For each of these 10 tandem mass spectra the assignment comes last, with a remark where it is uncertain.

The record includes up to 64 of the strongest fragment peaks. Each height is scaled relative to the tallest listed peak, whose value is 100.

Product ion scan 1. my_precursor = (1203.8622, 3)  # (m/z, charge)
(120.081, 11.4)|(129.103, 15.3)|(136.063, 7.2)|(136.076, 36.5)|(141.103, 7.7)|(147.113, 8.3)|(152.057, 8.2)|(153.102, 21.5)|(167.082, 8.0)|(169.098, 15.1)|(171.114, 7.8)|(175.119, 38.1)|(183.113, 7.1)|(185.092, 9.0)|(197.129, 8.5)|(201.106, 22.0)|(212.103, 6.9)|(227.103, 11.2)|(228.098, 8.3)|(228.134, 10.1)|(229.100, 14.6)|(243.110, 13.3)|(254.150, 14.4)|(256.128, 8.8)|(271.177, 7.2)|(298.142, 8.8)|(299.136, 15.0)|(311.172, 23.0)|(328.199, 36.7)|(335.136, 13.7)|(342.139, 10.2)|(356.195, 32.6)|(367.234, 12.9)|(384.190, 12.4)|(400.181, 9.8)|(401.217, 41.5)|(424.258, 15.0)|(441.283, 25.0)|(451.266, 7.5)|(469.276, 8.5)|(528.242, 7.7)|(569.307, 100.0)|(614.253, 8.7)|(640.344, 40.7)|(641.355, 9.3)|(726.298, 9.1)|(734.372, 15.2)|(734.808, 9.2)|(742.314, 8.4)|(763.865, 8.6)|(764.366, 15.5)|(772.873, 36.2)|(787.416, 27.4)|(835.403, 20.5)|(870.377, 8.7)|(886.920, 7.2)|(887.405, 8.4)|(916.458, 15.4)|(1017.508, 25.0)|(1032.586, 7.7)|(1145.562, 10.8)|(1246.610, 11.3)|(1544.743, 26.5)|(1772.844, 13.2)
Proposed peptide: TS(+79.97)GNSGQQQTYGNYLSAPMPSNTQTEFAPAPER
Match confidence: 0.40
Next best: T(+79.97)SGNSGQQQTYGNYLSAPMPSNTQTEFAPAPER, probability 0.30; TSGNS(+79.97)GQQQTYGNYLSAPMPSNTQTEFAPAPER, probability 0.25
Peak assignments (first sequence):
mz,ion
120.081,Imm-F
136.076,Imm-Y
141.103,AP-CO internal
167.082,PS-H2O internal
169.098,AP internal
175.119,y1
185.092,PS internal
201.106,PM-CO internal
227.103,PE internal
228.098,b3-H3PO4
229.100,PM internal
256.128,SAP internal
298.142,APE internal
299.136,PSN internal
335.136,YGN internal
342.139,b4-H3PO4
384.190,y3-NH3
400.181,PSNT internal
401.217,y3
528.242,PSNTQ internal
569.307,y5
614.253,b7-H3PO4
640.344,y6
641.355,y6 isotope
742.314,b8-H3PO4
763.865,y14-H2O^2+
764.366,y14-NH3^2+
772.873,y14^2+
787.416,y7
870.377,b9-H3PO4
886.920,y16^2+
916.458,y8
1017.508,y9
1145.562,y10
1246.610,y11
1544.743,y14
1772.844,y16

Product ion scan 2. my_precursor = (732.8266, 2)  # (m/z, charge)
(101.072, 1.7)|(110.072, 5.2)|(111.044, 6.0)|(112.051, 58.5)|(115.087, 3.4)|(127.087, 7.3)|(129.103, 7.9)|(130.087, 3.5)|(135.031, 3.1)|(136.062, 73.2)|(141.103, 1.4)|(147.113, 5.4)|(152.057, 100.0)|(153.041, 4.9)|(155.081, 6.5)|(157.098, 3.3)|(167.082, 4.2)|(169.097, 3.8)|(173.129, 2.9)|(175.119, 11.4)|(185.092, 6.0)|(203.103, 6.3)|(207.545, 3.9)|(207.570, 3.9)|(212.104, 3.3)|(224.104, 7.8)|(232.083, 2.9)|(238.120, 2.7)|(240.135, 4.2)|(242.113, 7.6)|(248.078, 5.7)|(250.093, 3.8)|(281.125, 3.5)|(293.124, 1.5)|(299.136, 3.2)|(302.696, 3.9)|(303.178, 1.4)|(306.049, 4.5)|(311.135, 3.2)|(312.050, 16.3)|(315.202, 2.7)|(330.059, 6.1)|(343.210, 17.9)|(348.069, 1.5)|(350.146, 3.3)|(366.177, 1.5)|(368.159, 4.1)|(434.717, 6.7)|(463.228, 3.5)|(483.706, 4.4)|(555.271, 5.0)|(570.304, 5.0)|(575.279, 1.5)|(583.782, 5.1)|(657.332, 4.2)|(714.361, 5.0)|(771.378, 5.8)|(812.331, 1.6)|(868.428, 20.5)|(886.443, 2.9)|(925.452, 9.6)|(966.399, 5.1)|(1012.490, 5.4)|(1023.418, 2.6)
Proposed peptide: LSGPSGPGGSSAS(+79.97)PAR
Match confidence: 0.80
Next best: LSGPSGPGGSS(+79.97)ASPAR, probability 0.15
Peak assignments (first sequence):
mz,ion
173.129,a2
175.119,y1
212.104,GPG internal
224.104,SGP-H2O internal
240.135,b3-H2O
242.113,SGP internal
299.136,GPSG internal
343.210,y3
434.717,y10-H3PO4^2+
463.228,y11-H3PO4^2+
483.706,y10^2+
555.271,y13-H3PO4^2+
570.304,y6-H3PO4
583.782,y14-H3PO4^2+
657.332,y7-H3PO4
771.378,y9-H3PO4
812.331,y8
868.428,y10-H3PO4
925.452,y11-H3PO4
966.399,y10
1012.490,y12-H3PO4
1023.418,y11

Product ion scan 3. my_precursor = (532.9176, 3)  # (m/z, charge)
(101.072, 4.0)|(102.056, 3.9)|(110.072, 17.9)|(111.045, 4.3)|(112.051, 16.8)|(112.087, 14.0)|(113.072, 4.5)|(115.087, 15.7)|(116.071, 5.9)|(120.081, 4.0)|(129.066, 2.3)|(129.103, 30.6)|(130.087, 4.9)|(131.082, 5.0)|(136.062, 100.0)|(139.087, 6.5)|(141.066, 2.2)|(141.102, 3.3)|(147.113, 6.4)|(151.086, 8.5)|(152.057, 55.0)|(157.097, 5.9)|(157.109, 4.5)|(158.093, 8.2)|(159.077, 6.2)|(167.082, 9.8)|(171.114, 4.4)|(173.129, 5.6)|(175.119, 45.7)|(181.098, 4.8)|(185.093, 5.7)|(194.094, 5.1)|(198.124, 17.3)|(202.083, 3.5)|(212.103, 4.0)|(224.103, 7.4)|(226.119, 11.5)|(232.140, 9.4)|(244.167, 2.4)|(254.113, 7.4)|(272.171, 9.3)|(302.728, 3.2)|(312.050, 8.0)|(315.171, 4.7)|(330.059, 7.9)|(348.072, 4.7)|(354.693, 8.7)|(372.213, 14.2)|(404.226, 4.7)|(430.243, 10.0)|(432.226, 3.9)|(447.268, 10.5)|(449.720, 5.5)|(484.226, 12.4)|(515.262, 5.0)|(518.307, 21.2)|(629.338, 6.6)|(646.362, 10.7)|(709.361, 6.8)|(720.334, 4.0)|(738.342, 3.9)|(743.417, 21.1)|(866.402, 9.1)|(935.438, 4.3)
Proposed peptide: S(+79.97)PSLNSSTPQASGKR
Match confidence: 0.55
Next best: SPS(+79.97)LNSSTPQASGKR, probability 0.20; SPSLNS(+79.97)STPQASGKR, probability 0.10; SPSLNSS(+79.97)TPQASGKR, probability 0.05
Peak assignments (first sequence):
mz,ion
101.072,Imm-Q
112.087,Imm-R-NH3
157.109,y1-H2O
158.093,y1-NH3
167.082,b2-H3PO4
175.119,y1
254.113,b3-H3PO4
315.171,y6-NH3^2+
372.213,y7^2+
430.243,y4-NH3
447.268,y4
518.307,y5
629.338,y6-NH3
646.362,y6
743.417,y7

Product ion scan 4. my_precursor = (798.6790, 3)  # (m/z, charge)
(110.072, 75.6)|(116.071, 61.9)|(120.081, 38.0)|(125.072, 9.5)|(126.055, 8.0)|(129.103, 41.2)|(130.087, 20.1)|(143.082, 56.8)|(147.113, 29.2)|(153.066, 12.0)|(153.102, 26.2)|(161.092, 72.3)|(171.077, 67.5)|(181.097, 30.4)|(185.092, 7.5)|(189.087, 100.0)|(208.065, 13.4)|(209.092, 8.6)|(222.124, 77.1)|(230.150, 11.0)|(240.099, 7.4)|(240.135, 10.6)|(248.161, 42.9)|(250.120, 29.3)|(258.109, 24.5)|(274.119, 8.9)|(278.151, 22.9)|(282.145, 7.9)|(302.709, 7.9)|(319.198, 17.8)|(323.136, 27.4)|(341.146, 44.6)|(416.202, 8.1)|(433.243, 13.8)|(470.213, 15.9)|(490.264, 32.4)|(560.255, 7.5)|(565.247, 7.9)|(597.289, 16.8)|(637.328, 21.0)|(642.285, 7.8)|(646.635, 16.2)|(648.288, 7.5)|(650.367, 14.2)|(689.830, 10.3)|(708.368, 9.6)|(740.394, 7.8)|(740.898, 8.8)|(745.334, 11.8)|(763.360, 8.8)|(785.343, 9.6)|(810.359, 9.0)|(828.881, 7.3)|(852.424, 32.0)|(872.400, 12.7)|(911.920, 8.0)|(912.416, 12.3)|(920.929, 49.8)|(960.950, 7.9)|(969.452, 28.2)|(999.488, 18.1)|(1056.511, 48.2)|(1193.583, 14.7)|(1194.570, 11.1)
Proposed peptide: STS(+79.97)TPPSMFGQHGFGSAFGNATK
Match confidence: 0.40
Next best: STST(+79.97)PPSMFGQHGFGSAFGNATK, probability 0.40; S(+79.97)TSTPPSMFGQHGFGSAFGNATK, probability 0.15; ST(+79.97)STPPSMFGQHGFGSAFGNATK, probability 0.05
Peak assignments (first sequence):
mz,ion
110.072,Imm-H
116.071,y2-NH3^2+
120.081,Imm-F
129.103,y1-H2O
130.087,y1-NH3
147.113,y1
161.092,a2
171.077,b2-H2O
185.092,PS internal
189.087,b2
230.150,y2-H2O
248.161,y2
258.109,b3-H3PO4
282.145,PPS internal
319.198,y3
433.243,y4
470.213,FGQH internal
490.264,y5
560.255,PPSMF internal
597.289,y12^2+
637.328,y6
648.288,PSMFGQ internal
689.830,y14^2+
708.368,y7
763.360,y15^2+
828.881,y16^2+
852.424,y9
872.400,y17^2+
911.920,y18-H2O^2+
912.416,y18-NH3^2+
920.929,y18^2+
960.950,y19-NH3^2+
969.452,y19^2+
999.488,y10
1056.511,y11
1193.583,y12
1194.570,y12 isotope

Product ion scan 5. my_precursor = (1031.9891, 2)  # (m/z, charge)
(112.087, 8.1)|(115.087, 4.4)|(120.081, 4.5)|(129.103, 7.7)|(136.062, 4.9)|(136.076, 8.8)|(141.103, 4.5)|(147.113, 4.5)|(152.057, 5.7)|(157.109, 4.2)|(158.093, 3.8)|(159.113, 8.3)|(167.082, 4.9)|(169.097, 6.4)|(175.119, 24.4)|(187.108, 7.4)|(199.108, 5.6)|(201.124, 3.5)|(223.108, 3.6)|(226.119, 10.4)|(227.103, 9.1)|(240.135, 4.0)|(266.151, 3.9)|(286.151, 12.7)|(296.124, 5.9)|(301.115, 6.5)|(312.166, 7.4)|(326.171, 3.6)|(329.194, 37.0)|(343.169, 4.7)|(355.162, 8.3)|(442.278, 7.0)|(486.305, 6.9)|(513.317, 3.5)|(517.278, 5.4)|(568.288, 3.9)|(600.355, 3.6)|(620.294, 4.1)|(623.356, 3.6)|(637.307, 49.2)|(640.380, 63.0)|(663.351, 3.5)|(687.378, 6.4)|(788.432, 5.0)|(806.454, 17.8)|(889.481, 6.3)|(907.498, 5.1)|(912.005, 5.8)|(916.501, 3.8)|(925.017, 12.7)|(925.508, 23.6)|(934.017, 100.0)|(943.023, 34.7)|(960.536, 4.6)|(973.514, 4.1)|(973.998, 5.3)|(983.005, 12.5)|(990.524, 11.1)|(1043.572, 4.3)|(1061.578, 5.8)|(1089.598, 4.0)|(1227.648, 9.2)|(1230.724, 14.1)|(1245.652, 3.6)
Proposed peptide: REGPQS(+79.97)PLLTPS(+79.97)PGPLTR
Match confidence: 0.98
Cleavages seen: 6 of 17 | Stretches of unproven order: R1-E2, P4-Q5, S6-S12, P13-G14, P15-T17
Peak assignments:
mz,ion
112.087,Imm-R-NH3
157.109,y1-H2O
158.093,y1-NH3
175.119,y1
286.151,b2
343.169,b3
486.305,y4
568.288,b5
620.294,b11-NH3^2+
623.356,y6-NH3
637.307,b6-H3PO4
640.380,y6
806.454,y8-H3PO4
907.498,y9-H3PO4
960.536,b9-H3PO4
983.005,parent-H3PO4^2+
1061.578,b10-H3PO4
1230.724,y12-H3PO4

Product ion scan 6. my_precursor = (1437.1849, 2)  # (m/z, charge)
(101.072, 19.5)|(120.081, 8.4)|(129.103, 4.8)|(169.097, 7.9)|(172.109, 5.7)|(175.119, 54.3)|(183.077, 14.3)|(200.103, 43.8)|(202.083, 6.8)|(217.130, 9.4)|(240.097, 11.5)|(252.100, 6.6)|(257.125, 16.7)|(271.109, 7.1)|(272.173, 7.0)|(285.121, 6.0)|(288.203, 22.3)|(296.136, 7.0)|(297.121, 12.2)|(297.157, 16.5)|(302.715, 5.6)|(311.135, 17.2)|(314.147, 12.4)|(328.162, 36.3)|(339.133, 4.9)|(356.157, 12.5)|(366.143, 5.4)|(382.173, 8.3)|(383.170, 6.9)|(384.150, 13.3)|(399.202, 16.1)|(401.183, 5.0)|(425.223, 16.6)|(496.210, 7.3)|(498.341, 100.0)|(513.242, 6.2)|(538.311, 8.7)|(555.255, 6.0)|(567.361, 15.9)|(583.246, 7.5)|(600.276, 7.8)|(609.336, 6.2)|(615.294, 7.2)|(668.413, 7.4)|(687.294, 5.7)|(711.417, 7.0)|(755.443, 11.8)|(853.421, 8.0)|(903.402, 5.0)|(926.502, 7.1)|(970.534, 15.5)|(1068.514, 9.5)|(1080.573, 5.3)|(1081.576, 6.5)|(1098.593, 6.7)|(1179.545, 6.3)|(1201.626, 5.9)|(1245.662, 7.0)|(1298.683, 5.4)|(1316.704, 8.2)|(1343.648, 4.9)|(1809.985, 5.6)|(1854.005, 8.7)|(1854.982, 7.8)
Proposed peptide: unassigned

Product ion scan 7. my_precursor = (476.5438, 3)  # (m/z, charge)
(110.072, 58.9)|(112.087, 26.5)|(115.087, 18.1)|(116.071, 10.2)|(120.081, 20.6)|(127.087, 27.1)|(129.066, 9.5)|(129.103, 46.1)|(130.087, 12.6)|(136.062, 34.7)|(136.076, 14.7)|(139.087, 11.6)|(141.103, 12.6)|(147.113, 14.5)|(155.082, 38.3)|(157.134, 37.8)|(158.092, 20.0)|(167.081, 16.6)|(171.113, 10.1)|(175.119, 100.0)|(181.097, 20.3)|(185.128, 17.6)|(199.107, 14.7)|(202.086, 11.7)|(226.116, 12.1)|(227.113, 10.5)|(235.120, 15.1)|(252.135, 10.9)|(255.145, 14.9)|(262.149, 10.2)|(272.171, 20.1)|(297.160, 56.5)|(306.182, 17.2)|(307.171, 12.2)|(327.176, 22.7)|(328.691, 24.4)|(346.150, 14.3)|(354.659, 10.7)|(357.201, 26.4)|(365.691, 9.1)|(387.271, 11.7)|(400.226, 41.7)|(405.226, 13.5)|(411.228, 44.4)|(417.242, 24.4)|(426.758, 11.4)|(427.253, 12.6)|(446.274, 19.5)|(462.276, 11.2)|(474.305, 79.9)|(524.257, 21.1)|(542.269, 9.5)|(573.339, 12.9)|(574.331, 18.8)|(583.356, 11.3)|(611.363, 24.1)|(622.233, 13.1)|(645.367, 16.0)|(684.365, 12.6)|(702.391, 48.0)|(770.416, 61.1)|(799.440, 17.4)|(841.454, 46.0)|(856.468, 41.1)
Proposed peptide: SRT(+79.97)GAS(+79.97)PHSLVR
Match confidence: 0.65
Next best: S(+79.97)RTGAS(+79.97)PHSLVR, probability 0.30
Peak assignments (first sequence):
mz,ion
110.072,Imm-H
112.087,Imm-R-NH3
158.092,y1-NH3
175.119,y1
227.113,b2-NH3
306.182,y5^2+
327.176,b3-H3PO4
387.271,y3
474.305,y4
611.363,y5
622.233,b6-H3PO4

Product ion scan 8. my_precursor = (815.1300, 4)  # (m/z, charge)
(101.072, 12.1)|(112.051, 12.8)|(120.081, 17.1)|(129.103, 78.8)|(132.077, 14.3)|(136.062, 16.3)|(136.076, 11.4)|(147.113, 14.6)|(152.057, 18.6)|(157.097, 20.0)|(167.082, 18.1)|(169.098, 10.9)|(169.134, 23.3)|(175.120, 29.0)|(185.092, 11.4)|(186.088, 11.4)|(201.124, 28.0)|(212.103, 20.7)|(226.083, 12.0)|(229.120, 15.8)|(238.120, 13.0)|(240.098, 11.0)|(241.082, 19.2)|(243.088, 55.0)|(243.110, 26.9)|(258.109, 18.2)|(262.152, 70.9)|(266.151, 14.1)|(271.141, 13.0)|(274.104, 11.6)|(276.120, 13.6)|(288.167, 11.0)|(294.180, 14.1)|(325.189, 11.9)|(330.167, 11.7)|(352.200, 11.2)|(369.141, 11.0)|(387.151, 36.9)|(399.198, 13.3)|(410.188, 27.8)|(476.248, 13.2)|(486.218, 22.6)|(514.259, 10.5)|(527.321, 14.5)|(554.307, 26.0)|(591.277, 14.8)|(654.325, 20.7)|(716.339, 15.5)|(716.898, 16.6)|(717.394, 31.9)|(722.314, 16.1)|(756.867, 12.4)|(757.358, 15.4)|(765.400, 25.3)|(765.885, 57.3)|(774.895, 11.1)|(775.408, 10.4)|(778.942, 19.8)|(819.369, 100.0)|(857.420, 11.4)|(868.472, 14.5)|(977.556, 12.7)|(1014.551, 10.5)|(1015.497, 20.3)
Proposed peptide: unassigned

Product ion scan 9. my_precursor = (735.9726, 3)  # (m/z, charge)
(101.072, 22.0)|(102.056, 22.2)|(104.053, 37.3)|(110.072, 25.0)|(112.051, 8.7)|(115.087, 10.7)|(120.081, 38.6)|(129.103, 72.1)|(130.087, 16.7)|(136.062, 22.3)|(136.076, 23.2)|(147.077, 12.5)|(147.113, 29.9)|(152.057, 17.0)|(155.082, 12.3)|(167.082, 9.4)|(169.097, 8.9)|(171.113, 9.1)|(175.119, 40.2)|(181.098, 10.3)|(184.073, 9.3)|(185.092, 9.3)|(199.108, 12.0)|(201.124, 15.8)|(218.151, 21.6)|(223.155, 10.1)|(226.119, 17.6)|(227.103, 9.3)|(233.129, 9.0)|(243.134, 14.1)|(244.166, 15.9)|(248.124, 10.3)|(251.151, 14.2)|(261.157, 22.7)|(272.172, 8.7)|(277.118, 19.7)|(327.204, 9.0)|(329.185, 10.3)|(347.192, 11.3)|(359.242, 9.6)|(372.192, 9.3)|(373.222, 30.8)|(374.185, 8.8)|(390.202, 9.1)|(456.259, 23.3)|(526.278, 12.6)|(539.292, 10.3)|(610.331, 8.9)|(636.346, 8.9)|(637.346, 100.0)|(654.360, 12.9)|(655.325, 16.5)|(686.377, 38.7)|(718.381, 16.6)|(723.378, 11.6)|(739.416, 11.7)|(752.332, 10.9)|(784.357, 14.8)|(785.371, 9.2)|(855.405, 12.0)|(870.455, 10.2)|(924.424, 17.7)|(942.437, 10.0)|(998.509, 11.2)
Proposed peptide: none found

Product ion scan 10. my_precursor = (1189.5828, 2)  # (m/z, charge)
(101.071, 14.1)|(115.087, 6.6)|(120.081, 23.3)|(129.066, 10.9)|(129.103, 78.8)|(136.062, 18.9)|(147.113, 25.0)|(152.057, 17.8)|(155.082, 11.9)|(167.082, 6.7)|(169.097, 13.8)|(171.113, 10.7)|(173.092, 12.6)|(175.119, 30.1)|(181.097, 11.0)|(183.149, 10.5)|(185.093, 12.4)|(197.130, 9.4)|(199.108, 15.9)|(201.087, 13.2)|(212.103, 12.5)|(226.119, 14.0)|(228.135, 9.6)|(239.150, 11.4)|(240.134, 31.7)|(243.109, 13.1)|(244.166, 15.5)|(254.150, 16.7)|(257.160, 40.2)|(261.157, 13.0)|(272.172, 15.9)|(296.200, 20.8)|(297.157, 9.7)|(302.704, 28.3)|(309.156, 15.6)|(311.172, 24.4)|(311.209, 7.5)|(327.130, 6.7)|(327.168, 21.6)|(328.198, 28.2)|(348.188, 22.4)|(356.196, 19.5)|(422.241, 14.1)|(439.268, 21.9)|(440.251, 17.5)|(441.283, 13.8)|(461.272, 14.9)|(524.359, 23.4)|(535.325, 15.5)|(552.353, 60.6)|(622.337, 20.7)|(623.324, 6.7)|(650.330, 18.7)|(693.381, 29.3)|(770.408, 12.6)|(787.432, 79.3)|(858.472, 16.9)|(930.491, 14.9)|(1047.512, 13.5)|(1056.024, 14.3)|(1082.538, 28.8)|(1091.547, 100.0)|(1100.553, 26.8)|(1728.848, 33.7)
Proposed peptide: unidentified

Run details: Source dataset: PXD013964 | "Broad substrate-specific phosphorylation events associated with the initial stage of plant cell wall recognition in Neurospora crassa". This sample is of Neurospora crassa origin. The data come from Q Exactive.